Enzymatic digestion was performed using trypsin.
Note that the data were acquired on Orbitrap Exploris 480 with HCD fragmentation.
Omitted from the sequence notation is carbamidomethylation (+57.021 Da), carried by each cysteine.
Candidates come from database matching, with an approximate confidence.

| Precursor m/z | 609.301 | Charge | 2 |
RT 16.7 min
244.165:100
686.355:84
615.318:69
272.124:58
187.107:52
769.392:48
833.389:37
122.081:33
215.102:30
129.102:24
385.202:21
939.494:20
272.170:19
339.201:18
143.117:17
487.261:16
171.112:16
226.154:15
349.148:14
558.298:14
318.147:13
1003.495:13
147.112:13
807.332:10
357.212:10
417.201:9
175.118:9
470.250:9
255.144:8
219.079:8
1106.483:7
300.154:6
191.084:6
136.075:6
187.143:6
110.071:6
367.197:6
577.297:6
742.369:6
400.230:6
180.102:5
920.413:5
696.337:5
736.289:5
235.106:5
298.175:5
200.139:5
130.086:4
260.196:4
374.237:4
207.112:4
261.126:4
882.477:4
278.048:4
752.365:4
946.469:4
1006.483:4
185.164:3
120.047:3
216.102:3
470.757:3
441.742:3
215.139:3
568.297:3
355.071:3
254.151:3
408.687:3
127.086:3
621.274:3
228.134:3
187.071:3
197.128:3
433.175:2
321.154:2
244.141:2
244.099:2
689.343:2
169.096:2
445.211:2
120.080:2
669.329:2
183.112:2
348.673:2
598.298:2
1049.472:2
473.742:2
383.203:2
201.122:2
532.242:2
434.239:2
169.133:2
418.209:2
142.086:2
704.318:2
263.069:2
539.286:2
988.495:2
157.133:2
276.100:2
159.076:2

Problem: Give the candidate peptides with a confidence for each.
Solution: DVGLM(+15.99)AGASQPR (0.99)

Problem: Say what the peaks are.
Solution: int(AS) at 159.076; y1 at 175.118; a2 at 187.107; int(M(+15.99)A-CO) at 191.084; b2 at 215.102; int(M(+15.99)A) at 219.079; y2-NH3 at 255.144; int(LM(+15.99)) at 261.126; b3 at 272.124; y2 at 272.170; int(M(+15.99)AG) at 276.100; int(GLM(+15.99)) at 318.147; b4-H2O at 367.197; y3-NH3 at 383.203; y8-CH4SO++ at 385.202; y3 at 400.230; y8-NH3++ at 408.687; y8++ at 417.201; y9-CH4SO++ at 441.742; y9++ at 473.742; y4 at 487.261; b5 at 532.242; y5 at 558.298; precursor-CH4SO++ at 577.297; y6-NH3 at 598.298; y6 at 615.318; y7-NH3 at 669.329; y7 at 686.355; y8-CH4SO at 769.392; y8 at 833.389; y9-CH4SO at 882.477; y10-CH4SO at 939.494; y9 at 946.469; y10 at 1003.495
Looks chimeric with: LGELADSEEEK/2 at m/z 610.29, with y1 at 147.112; b2 at 171.112; b3 at 300.154; y5 at 621.274; y7 at 807.332; y8 at 920.413; y10 at 1106.483